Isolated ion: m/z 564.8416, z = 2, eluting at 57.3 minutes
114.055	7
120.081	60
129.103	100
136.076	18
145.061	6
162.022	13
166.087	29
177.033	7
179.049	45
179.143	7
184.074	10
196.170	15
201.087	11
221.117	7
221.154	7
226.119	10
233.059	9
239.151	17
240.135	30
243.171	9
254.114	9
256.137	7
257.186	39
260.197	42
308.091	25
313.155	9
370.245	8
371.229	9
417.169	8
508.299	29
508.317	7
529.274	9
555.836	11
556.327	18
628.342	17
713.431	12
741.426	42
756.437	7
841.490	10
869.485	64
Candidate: [Acetyl]-ASATRVIQKL
How sure: 99%
Formula: C49H89N15O15; Error: +2.1 ppm; Explained intensity: 37%; Bonds covered: 6 of 9; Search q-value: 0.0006; Species: Mus musculus; Observed mass: 1127.669 Da
Peaks accounted for: 260.20 = y2; 508.32 = y9(2+); 114.06 = b1; 201.09 = b2; 529.27 = b5; 628.34 = b6; 741.43 = b7; 869.49 = b8; 243.17 = y2-NH3; 371.23 = y3-NH3; 370.25 = y6-NH3(2+); 254.11 = b3-H2O; 256.14 = b5-H2O(2+); 713.43 = a7; 841.49 = a8; 555.84 = parent-H2O(2+); 556.33 = parent-NH3(2+)

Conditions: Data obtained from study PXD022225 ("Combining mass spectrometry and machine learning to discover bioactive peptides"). Sample from Mus musculus. Proteolytic digestion was not part of the sample preparation. Fragmentation = HCD.